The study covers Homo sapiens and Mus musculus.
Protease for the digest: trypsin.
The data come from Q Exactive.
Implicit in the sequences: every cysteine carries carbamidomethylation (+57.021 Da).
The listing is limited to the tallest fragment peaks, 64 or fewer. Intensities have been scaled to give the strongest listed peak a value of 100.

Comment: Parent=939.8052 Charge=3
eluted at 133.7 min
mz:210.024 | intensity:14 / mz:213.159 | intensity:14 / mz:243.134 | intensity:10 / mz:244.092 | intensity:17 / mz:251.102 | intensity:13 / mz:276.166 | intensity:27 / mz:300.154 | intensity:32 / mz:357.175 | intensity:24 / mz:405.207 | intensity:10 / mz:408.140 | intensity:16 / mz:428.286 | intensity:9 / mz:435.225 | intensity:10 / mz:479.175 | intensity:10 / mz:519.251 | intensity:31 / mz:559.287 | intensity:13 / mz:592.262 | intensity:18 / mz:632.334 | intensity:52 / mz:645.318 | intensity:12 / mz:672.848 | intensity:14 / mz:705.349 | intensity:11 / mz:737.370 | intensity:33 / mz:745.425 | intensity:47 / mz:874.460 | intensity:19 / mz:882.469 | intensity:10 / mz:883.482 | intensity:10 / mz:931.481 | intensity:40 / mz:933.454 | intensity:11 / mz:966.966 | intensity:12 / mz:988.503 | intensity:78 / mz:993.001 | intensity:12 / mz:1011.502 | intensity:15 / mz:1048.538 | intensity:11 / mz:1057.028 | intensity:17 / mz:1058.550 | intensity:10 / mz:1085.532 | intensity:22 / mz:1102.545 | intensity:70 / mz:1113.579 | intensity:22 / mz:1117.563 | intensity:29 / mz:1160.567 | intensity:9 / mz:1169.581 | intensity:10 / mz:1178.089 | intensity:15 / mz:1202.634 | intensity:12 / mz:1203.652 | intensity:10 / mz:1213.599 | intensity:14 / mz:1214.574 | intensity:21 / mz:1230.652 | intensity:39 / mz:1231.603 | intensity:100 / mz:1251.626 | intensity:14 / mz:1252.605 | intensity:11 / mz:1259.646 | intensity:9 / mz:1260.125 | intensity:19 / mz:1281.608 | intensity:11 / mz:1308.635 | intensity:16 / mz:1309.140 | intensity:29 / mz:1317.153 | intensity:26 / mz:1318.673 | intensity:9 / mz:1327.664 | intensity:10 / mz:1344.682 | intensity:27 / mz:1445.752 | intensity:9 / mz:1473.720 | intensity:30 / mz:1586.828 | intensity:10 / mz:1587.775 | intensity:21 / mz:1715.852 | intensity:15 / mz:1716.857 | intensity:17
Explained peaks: y2 +TR 276.166; y3 +E 405.207; y4 +N 519.251; y5 +L 632.334; y6 +I 745.425; y7 +E 874.460; y8 +G 931.481; y9 +G 988.503; y10 +N 1102.545; y11 +E 1231.603; y14 +NEL 1587.775; y17^2+ +RQI 993.001; y18^2+ +Q 1057.028; y19^2+ +I 1113.579; y20^2+ +E 1178.089; y21^2+ +Y 1259.646; y22^2+ +D 1317.153; b3 +AID 300.154; b5 +YE 592.262; b6 +I 705.349; b9 +QRQ 1117.563; b9^2+ 559.287; b10 +I 1230.652; b11 +N 1344.682; b11^2+ 672.848; b12 +E 1473.720; b12^2+ 737.370; b13 +L 1586.828; b14 +E 1715.852; y10-NH3 1085.532; y11-NH3 1214.574; y18-NH3^2+ 1048.538; y20-NH3^2+ 1169.581; y22-NH3^2+ 1308.635; b10-NH3 1213.599; b11-NH3 1327.664; internal EI 243.134; internal NE 244.092; internal INE 357.175; internal DYE 408.140; y22-NH3^2+ isotope 1309.140; b14 isotope 1716.857
Peptide matches: {"AIDYEIQRQINELENGGEILNETR": "confident, 99%"}
Chemical formula: C119H193N35O44
Mass error: -0.1 ppm
Bonds covered: 20 of 23
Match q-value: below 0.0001
Protein: Glutamyl-tRNA(Gln) amidotransferase subunit B, mitochondrial (GATB, O75879)
Residues: 291-314
Protein's organism: Homo sapiens
Residues whose order the peaks leave open: A1-I2, R8-Q9, T23-R24